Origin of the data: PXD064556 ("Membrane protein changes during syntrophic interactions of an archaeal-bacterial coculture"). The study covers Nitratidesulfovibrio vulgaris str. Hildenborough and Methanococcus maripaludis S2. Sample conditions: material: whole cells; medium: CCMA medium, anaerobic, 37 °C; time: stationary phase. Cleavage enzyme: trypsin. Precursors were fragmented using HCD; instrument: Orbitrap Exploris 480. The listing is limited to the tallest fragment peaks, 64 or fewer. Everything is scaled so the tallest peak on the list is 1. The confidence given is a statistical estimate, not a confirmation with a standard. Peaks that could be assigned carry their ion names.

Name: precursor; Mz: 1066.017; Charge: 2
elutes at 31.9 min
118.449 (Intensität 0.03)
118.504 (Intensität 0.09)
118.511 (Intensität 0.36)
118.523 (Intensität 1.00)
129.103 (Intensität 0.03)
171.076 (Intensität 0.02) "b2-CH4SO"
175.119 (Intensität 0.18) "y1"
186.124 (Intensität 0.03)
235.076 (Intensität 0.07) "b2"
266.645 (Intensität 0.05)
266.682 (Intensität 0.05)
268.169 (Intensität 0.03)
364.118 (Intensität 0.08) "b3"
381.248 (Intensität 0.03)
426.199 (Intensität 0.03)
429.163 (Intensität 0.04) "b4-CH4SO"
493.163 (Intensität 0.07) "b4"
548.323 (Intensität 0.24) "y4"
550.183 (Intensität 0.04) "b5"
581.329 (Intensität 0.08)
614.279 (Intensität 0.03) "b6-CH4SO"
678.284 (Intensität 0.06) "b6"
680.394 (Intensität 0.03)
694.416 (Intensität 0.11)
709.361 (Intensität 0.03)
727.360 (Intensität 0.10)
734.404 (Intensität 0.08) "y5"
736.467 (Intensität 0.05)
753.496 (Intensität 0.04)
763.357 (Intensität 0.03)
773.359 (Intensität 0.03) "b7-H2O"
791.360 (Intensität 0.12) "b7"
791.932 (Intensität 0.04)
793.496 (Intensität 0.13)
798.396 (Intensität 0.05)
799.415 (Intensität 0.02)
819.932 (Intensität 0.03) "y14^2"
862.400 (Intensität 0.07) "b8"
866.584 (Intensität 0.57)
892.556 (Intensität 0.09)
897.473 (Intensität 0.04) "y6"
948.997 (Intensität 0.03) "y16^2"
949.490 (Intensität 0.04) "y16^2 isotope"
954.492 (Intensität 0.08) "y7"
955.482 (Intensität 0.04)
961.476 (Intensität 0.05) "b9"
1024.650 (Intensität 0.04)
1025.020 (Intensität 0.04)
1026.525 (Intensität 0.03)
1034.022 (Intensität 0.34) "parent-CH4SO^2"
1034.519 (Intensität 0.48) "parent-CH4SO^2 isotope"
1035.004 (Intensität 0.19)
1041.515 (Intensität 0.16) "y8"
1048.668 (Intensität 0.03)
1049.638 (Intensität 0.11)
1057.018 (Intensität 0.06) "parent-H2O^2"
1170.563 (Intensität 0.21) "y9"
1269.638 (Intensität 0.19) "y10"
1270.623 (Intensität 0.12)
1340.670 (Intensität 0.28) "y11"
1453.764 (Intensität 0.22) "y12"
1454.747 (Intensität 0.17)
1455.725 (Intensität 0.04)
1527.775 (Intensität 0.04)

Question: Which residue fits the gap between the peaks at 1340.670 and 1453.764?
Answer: Spacing 113.094 -> leucine or isoleucine (L/I), residue mass 113.084.

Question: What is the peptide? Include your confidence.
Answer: SM(ox)EEGKLAVESGYWPLYR (99%)

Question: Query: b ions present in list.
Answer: b2, b3, b4, b5, b6, b7, b8 and b9.